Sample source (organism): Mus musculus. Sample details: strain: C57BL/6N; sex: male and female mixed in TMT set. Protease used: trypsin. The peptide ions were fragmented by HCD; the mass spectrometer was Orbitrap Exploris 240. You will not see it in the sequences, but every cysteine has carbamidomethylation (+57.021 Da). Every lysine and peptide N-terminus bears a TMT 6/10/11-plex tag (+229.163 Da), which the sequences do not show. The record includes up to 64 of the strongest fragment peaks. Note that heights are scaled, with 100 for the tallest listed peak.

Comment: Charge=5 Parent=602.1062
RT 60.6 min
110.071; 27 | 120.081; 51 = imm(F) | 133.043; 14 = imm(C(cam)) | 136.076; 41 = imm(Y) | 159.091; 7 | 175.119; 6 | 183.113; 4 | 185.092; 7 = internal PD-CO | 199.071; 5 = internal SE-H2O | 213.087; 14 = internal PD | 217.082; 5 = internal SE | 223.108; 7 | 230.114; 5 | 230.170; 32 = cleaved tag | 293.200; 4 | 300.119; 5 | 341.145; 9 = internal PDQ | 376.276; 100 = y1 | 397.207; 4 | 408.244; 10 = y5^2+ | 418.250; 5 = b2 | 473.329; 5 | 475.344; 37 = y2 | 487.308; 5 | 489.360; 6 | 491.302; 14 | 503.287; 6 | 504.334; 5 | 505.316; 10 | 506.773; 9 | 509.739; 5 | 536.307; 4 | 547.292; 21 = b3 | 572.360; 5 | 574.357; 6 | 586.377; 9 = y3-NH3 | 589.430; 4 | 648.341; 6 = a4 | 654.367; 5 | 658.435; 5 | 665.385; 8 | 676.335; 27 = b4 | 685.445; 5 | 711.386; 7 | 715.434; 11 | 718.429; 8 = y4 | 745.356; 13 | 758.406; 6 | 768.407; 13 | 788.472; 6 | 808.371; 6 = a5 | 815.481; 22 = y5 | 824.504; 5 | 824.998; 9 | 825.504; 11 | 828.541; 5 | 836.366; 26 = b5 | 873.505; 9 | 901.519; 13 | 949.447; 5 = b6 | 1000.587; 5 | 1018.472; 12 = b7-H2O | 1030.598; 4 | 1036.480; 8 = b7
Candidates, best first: {"STEECLSYFGVSETTGLTPDQVK": "90%"}
Theoretical neutral mass: 3005.4945 Da
Error: +0.0 ppm
Backbone bonds with an ion: 10 of 22
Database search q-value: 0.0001
Measured neutral mass: 3005.495 Da
Order taken from the database: S1-T2, Y8-T18, D20-Q21